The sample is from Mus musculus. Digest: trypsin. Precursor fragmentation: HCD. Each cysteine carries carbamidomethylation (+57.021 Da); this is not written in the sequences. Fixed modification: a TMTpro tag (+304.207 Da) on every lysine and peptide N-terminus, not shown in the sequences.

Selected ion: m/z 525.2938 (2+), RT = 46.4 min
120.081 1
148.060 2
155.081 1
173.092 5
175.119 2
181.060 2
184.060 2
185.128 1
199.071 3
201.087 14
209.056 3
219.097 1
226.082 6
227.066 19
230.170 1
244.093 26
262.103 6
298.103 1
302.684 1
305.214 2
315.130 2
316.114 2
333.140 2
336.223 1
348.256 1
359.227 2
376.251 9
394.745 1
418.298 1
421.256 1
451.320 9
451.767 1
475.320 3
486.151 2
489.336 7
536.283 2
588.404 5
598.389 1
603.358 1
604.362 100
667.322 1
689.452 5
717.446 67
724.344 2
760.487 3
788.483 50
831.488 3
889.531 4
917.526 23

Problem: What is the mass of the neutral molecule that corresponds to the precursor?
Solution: M = (m/z − 1.00728) × 2 = 1048.573 Da.

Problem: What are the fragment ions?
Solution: 262.10 = y(2) +EN; 333.14 = y(3) +A; 376.25 = b(1) +A; 489.34 = b(2) +L; 604.36 = b(3) +D; 717.45 = b(4) +I; 788.48 = b(5) +A; 917.53 = b(6) +E; 244.09 = y(2)-H2O; 315.13 = y(3)-H2O; 316.11 = y(3)-NH3; 348.26 = a(1); 689.45 = a(4); 760.49 = a(5); 889.53 = a(6); 173.09 = internal AE-CO; 185.13 = internal IA; 201.09 = internal AE; 305.21 = cleaved tag

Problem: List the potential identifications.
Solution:
#1 ALDIAEN, 99%

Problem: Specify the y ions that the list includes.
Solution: y2 and y3.

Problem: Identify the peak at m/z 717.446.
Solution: The identity of the m/z 717.446 peak is b(4): the first 4 residues (ALDI), charge 1+.

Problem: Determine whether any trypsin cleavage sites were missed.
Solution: No site was missed.